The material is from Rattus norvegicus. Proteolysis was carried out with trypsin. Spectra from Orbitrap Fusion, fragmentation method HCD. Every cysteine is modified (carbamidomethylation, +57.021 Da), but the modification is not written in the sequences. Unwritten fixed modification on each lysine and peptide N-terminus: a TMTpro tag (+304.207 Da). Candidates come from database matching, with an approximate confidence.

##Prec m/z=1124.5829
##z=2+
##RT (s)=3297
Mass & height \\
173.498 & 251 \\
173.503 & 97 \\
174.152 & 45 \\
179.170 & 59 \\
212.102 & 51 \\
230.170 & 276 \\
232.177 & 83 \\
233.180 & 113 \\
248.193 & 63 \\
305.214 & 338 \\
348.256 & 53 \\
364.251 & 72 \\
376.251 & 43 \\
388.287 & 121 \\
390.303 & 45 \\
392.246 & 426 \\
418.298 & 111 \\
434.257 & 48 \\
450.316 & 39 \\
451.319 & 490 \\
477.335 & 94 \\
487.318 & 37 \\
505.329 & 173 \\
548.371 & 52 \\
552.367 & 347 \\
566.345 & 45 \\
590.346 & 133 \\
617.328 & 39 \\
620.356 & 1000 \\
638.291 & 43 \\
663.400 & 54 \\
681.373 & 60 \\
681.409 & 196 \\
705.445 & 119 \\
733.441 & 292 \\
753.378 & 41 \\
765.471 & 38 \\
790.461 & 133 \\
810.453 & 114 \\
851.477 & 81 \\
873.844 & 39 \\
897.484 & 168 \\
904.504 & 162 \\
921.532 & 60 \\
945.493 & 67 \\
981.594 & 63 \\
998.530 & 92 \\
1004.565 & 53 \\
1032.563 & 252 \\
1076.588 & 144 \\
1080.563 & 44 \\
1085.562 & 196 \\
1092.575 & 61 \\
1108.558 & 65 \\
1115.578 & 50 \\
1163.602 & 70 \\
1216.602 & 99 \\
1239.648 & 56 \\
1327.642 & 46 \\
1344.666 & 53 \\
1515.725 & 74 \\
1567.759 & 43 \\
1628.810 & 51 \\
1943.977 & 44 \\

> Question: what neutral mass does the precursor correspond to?
Applying (m/z − 1.00728) × 2 yields 2247.151 Da.

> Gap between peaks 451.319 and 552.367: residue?
Taking the difference yields 101.048, in agreement with threonine (T), residue mass 101.048.

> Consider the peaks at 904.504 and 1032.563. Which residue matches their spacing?
The residue mass of glutamine (Q) is 128.059, which matches the gap of 128.059.

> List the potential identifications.
SLDIGNQMSTSEETK
Probability: 99%
Close rivals: none found

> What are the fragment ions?
intact tag (305.21); a1+ (364.25); b1+ (392.25); y1+ (451.32); a2+ (477.34); b2-H2O+ (487.32); b2+ (505.33); y2+ (552.37); b3+ (620.36); y3-H2O+ (663.40); y3+ (681.41); a4+ (705.45); b4+ (733.44); b5+ (790.46); y4+ (810.45); y5+ (897.48); b6+ (904.50); y6+ (998.53); a7+ (1004.57); b7+ (1032.56); y7+ (1085.56); prec-H2O++ (1115.58); b8+ (1163.60); y8+ (1216.60); y9-NH3+ (1327.64); y9+ (1344.67); y11+ (1515.73); b12+ (1567.76); y12+ (1628.81)